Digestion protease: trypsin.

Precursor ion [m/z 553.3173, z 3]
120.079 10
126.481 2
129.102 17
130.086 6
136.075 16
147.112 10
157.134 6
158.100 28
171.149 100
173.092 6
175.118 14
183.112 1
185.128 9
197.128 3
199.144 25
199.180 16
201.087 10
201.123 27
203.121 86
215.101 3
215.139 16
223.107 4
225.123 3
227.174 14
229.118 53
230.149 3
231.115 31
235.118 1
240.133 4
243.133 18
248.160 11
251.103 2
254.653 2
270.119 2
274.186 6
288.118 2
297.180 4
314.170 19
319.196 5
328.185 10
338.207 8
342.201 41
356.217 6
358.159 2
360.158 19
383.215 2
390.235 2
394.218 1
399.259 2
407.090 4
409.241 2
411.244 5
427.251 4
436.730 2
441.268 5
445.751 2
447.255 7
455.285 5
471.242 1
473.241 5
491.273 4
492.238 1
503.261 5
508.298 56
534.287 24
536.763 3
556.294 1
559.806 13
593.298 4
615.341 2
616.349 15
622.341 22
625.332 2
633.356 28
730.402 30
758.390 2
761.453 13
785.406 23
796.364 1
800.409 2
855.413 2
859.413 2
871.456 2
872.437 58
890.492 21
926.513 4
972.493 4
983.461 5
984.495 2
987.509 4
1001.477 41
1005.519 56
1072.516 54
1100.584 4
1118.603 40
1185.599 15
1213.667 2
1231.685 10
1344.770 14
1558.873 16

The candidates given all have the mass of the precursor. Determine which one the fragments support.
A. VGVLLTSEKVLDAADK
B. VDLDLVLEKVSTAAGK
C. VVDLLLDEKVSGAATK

C: VVDLLLDEKVSGAATK. Matched ions (b and y): 2 for A, 11 for B and 22 for C.

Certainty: 99%
Peak identities:
129.10: y_1-H2O+
130.09: y_1-NH3+
147.11: y_1+
171.15: a_2+
199.14: b_2+
230.15: y_2-H2O+
248.16: y_2+
314.17: b_3+
319.20: y_3+
328.19: VDL internal
342.20: DLL internal
358.16: LDE internal
390.24: y_4+
399.26: a_4+
409.24: b_4-H2O+
427.25: b_4+
441.27: VDLL internal
445.75: y_9++
447.26: y_5+
455.29: DLLL internal
471.24: LLDE internal
503.26: y_10++
534.29: y_6+
559.81: y_11++
615.34: y_7-H2O+
616.35: y_12++
633.36: y_7+
730.40: y_14++
761.45: y_8+
890.49: y_9+
987.51: y_10-H2O+
1005.52: y_10+
1100.58: y_11-H2O+
1118.60: y_11+
1213.67: y_12-H2O+
1231.69: y_12+
1344.77: y_13+
1558.87: y_15+
Looks chimeric with: MVELLAESYNPHVR, 3+, precursor 553.28. Ions: y_1+ 175.12, b_2+ 231.12, y_2+ 274.19, b_3+ 360.16, y_3+ 411.24, b_4+ 473.24, y_4+ 508.30, y_5+ 622.34, y_6+ 785.41, y_7+ 872.44, y_8+ 1001.48, y_9+ 1072.52, y_10+ 1185.60